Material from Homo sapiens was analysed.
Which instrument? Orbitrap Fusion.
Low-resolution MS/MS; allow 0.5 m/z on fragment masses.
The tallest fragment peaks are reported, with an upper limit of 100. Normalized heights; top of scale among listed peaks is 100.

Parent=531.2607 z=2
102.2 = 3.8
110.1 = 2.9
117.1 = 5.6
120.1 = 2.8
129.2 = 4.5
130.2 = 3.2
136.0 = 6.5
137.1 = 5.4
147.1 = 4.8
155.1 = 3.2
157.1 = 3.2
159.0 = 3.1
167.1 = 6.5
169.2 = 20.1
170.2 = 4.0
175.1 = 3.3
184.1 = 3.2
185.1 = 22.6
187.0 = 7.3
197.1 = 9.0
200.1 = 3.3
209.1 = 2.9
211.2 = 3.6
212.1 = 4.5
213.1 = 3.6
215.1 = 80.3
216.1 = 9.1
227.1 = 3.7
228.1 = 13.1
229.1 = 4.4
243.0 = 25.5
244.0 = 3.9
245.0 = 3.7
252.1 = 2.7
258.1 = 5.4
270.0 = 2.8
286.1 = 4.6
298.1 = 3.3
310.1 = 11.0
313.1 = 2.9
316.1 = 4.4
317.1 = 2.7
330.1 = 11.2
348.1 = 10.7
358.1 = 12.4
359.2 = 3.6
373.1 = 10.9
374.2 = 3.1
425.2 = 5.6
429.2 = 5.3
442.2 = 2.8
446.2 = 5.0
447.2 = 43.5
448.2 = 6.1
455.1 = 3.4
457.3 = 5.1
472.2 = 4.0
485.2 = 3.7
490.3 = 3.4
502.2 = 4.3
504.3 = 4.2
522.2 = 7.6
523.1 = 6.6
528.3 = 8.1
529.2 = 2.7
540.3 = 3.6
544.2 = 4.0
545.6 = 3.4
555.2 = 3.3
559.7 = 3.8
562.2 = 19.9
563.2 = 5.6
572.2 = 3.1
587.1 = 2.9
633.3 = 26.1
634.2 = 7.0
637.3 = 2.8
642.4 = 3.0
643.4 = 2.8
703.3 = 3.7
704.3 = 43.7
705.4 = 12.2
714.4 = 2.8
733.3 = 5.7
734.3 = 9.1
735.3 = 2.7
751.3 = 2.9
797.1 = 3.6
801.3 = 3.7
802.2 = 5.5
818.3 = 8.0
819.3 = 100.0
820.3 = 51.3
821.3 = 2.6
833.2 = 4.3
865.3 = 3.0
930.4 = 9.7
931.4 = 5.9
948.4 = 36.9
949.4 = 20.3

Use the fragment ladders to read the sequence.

The precursor ion at m/z 531.2607 carries charge 2+, so its neutral mass is 1060.507 Da.

Reading the y ions from the C-terminus, with water plus a proton (19.018) as the start:
y? 185.1: +166.1 = residues not identified by this step
y? 348.1: +163.0 = Y
y? 447.2: +99.1 = V
y? 562.2: +115.0 = D
y? 633.3: +71.1 = A
y? 704.3: +71.0 = A
y? 819.3: +115.0 = D
y? 948.4: +129.1 = E
Final y -> MH+: 113.1 = L/I

b ladder, read from the N-terminal end, beginning with a proton (1.007):
b2 243.0: +242.0 = a gap that fits E + L/I, or K/Q + N (order open)
b3 358.1: +115.1 = D
b? 714.4: +356.3 = residues not identified by this step
Step from the final b ion to the whole peptide (MH+ - H2O): 329.1 = residues not identified by this step

Result: LEDAADVY[166.1 Da], incomplete where a mass is shown. L is written for L/I.

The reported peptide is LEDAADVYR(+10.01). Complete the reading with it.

166.1: R(+10.01), 166.109 by calculation
Whole peptide: calculated 1060.506 Da, measured 1060.507.

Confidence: 99%
Labelled peaks:
y1: 185.1
y2: 348.1
y3: 447.2
y4: 562.2
y5: 633.3
y6: 704.3
y7: 819.3
y8: 948.4
b2: 243.0
b3: 358.1
b7: 714.4
y1-H2O: 167.1
y4-H2O: 544.2
y7-H2O: 801.3
y8-H2O: 930.4
a2: 215.1
a3 or y2-H2O: 330.1
imm(Y): 136.0
b3 13C: 359.2
y3 13C: 448.2
y4 13C: 563.2
y5 13C: 634.2
y6 13C: 705.4
y7 13C: 820.3
y8 13C: 949.4